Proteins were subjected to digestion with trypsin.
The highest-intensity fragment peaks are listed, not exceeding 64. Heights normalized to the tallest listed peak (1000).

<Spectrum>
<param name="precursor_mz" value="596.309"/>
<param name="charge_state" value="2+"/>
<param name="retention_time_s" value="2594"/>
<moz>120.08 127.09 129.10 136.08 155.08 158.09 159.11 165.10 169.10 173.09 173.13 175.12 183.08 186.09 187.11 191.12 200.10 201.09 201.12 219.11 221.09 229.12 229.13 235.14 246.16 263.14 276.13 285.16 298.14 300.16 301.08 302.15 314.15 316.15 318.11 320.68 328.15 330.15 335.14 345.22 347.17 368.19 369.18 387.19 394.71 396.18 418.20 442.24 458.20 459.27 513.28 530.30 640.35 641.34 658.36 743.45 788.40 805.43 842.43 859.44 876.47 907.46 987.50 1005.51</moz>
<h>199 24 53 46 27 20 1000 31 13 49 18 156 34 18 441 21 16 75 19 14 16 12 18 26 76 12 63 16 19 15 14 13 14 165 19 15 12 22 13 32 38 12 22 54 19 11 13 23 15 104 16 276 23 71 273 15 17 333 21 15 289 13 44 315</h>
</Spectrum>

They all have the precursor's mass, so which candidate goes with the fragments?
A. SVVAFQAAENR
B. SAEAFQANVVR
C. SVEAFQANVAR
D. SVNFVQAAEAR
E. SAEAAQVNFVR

Candidate C: SVEAFQANVAR. b and y ion matches: 4 for A, 1 for B, 12 for C, 4 for D and 1 for E.

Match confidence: 99%
Peak assignments:
175.12: y1
246.16: y2
345.22: y3
459.27: y4
530.30: y5
658.36: y6
805.43: y7
876.47: y8
1005.51: y9
187.11: b2
316.15: b3
387.19: b4
158.09: y1-NH3
229.13: y2-NH3
442.24: y4-NH3
513.28: y5-NH3
641.34: y6-NH3
788.40: y7-NH3
394.71: y7-NH3^2
859.44: y8-NH3
987.50: y9-H2O
169.10: b2-H2O
298.14: b3-H2O
369.18: b4-H2O
159.11: a2
173.09: internal EA-CO
183.08: internal EA-H2O
186.09: internal AN
191.12: internal AF-CO
200.10: internal QA
201.09: internal EA
201.12: internal VE-CO
219.11: internal AF
229.12: internal VE
276.13: internal FQ
285.16: internal ANV
300.16: internal VEA
314.15: internal QAN
347.17: internal AFQ
120.08: imm F